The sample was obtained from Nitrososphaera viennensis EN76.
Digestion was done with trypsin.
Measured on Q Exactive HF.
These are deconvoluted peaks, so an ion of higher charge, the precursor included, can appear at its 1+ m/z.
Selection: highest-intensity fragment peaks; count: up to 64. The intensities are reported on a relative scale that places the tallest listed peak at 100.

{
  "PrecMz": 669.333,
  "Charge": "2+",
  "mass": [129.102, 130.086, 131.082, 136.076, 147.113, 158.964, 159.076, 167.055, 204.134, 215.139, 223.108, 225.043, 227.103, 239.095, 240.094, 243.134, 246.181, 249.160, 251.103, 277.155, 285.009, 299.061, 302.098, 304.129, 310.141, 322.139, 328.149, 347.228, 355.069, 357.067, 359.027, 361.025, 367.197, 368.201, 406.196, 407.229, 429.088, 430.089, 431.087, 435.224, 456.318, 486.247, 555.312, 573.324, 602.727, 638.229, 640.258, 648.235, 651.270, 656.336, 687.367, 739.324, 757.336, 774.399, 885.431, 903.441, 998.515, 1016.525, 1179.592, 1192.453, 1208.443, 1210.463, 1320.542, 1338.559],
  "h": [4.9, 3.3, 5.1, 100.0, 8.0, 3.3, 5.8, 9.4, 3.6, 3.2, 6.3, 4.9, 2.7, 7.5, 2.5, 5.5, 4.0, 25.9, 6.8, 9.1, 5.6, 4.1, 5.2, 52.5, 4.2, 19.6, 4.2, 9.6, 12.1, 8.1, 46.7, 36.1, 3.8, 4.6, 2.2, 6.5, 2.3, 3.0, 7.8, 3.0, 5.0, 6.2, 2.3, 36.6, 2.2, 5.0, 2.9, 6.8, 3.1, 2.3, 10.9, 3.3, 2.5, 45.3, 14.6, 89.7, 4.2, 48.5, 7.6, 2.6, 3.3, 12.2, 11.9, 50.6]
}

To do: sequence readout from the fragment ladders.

For precursor m/z 669.333 and charge 2+: neutral mass 1336.651 Da.

Reading the y ions from the C-terminus, with water plus a proton (19.018) as the start:
y1 147.113: +128.095 = K
y2 246.181: +99.068 = V
y3 347.228: +101.047 = T
y5 573.324: +226.096 = tentatively E + P, order unknown
y6 687.367: +114.043 = N
y7 774.399: +87.032 = S
y8 903.441: +129.042 = E
y9 1016.525: +113.084 = L/I
y10 1179.592: +163.067 = Y
The gap from the last y ion to the whole peptide (MH+) is 158.07, which corresponds to tentatively A + S, or G + T, order unknown

The b-ion series, read from the N-terminus, with a start of 1.007 (one proton):
b2 159.076: +158.069 = tentatively A + S, or G + T, order unknown
b3 322.139: +163.063 = Y
b4 435.224: +113.085 = L/I

These steps get as far as [158.069 Da]YLESN[226.096 Da]TVK, leaving the gaps open. L = Leu or Ile.

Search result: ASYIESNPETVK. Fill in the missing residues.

AS weighs 158.069, for the gap of 158.069.
PE weighs 226.095, for the gap of 226.096.
Calculated mass 1336.651 Da; observed 1336.651 Da.

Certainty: 99%
Interpreted peaks: y1-H2O+ (129.102), y1-NH3+ (130.086), a2+ (131.082), Imm-Y (136.076), y1+ (147.113), b2+ (159.076), int IE-CO (215.139), int SY-CO (223.108), int PE (227.103), int IE (243.134), y2+ (246.181), int YI-CO (249.160), int SY (251.103), int YI (277.155), b3-H2O+ (304.129), int PET-H2O (310.141), b3+ (322.139), int PET (328.149), y3+ (347.228), int YIE (406.196), a4+ (407.229), b4+ (435.224), y5-H2O+ (555.312), y5+ (573.324), y6+ (687.367), y7+ (774.399), y8-H2O+ (885.431), y8+ (903.441), y9-H2O+ (998.515), y9+ (1016.525), y10+ (1179.592)